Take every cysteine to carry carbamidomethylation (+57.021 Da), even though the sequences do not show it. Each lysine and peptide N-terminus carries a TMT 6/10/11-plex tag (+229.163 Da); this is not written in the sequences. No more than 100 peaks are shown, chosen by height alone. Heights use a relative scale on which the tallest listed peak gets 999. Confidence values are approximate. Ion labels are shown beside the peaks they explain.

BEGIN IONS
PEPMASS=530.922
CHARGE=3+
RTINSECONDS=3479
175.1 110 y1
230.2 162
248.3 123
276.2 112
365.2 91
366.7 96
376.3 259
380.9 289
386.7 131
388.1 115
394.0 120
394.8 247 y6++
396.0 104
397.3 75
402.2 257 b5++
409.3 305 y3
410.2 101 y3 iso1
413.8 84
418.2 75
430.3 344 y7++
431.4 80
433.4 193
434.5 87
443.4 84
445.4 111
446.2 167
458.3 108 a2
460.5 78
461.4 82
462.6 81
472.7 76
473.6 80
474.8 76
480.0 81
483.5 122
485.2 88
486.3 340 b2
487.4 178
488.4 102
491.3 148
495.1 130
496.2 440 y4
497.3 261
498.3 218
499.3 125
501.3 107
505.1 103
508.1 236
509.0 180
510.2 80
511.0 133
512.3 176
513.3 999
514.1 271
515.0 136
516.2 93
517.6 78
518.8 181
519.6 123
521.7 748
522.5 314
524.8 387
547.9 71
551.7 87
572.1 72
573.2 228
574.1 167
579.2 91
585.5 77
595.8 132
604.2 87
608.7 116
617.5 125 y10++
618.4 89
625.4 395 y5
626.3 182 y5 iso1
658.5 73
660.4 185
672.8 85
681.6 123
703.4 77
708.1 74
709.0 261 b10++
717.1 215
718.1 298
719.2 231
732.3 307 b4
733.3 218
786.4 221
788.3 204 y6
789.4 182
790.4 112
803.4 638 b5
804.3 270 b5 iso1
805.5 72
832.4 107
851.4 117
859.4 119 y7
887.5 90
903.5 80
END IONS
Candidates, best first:
1) QQMDAYESPHR [secure]
Modified residues: only the fixed ones
Monoisotopic mass: 1589.7459 Da
Matched intensity: 27%
Backbone bonds with an ion: 8 of 10
Organism: Homo sapiens
Measured neutral mass: 1589.744 Da
Order not fixed by the main ion series: M3-D4, P9-H10

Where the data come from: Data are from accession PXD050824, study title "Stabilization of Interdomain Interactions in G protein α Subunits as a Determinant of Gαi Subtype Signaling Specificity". The sample analysed here came from Homo sapiens. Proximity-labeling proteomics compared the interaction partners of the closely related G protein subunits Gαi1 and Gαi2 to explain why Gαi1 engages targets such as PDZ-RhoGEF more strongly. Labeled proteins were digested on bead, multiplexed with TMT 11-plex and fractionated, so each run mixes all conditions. Cleavage enzyme: trypsin. Measured on Orbitrap Fusion (CID). The fragment scans are low resolution (about ±0.5 m/z).